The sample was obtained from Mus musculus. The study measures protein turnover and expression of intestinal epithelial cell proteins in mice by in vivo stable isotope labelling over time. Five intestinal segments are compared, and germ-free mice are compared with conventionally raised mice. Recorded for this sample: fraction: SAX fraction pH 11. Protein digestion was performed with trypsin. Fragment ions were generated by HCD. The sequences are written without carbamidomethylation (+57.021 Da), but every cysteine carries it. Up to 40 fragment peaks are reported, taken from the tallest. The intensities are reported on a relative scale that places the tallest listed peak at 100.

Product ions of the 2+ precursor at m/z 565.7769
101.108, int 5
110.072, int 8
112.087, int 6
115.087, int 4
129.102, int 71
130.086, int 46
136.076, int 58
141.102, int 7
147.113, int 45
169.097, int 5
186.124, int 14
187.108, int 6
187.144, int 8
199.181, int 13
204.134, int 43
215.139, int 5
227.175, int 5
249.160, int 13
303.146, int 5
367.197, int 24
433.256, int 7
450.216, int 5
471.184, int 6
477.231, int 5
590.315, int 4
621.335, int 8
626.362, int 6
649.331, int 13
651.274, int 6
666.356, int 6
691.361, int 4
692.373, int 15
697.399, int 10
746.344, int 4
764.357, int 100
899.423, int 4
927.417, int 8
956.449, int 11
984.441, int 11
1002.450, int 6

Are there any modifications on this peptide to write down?
None.

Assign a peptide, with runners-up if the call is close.
LYRSEDYGK - 0.99

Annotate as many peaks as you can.
imm(K)	101.108
imm(R-NH3)	112.087
y1-H2O	129.102
y1-NH3	130.086
imm(Y)	136.076
y1	147.113
y2-H2O	186.124
y2-NH3	187.108
y2	204.134
a2	249.160
y3	367.197
b3	433.256
a5	621.335
b5	649.331
b6-H2O	746.344
b6	764.357
a7	899.423
b7	927.417
a8	956.449
b8	984.441